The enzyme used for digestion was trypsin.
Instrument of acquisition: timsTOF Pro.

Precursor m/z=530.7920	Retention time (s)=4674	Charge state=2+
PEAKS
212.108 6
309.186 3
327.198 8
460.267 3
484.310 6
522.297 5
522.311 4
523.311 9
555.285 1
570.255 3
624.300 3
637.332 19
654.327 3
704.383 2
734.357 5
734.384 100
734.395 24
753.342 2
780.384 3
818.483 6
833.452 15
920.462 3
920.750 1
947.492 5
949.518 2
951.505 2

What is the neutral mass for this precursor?
M = (m/z − 1.00728) × 2 = 1059.569 Da.

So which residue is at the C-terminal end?
Arginine (R)

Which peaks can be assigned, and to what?
522.297: y4, 637.332: y5 +D, 734.384: y6 +P, 833.452: y7 +V, 947.492: y8 +N, 327.198: b3 +LNV

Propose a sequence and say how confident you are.
LNVPDFVTR
How sure: 99%

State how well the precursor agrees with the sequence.
The m/z should be 530.7929 in theory, so the error is -1.7 ppm.

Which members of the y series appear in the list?
y4, y5, y6, y7 and y8.